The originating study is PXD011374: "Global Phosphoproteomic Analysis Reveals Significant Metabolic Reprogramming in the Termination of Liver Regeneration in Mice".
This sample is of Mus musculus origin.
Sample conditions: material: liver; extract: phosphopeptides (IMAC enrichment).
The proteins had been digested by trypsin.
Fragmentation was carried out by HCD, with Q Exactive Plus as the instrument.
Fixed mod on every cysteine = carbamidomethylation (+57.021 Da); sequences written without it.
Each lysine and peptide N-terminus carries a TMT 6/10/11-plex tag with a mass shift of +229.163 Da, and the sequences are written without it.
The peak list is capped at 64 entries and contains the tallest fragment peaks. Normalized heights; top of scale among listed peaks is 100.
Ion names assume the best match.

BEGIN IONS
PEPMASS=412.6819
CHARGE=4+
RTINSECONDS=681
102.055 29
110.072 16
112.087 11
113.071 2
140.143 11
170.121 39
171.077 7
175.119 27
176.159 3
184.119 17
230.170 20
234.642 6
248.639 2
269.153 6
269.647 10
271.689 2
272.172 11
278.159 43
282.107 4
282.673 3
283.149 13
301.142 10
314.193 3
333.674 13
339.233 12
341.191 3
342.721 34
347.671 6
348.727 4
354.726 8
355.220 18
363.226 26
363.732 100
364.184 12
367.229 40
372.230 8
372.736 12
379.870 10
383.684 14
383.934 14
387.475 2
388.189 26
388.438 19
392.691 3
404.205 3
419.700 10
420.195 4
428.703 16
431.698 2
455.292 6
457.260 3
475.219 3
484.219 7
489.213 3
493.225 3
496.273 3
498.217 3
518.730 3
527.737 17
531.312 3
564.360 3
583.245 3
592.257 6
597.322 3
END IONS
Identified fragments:
Imm-E 102.055
Imm-H 110.072
Imm-R-NH3 112.087
y1 175.119
b1(2+) 184.119
tag ion 230.170
y3(2+) 234.642
b2(2+) 248.639
y4-H2O(2+) 269.153
y4-NH3(2+) 269.647
y4(2+) 278.159
b3-H3PO4(2+) 283.149
y2-NH3 314.193
a1 339.233
b4-H3PO4(2+) 347.671
y6(2+) 364.184
b1 367.229
precursor-H3PO4(4+) 388.189
precursor-H3PO4(4+) isotope 388.438
y7-H2O(2+) 419.700
y7-NH3(2+) 420.195
y7(2+) 428.703
y8-H2O(2+) 484.219
y8(2+) 493.225
b2 496.273
b7-H3PO4(2+) 498.217
y9-H3PO4(2+) 527.737
y10-H3PO4(2+) 592.257
ID: HES[Phospho]EEGDSHRR
Probability: 98%
Theoretical neutral mass: 1646.7001 Da | Precursor error: -1.0 ppm | Explained intensity: 49% | Taxon: Mus musculus | Measured neutral mass: 1646.698 Da | Order not shown by the fragments: G6-D7, H9-R10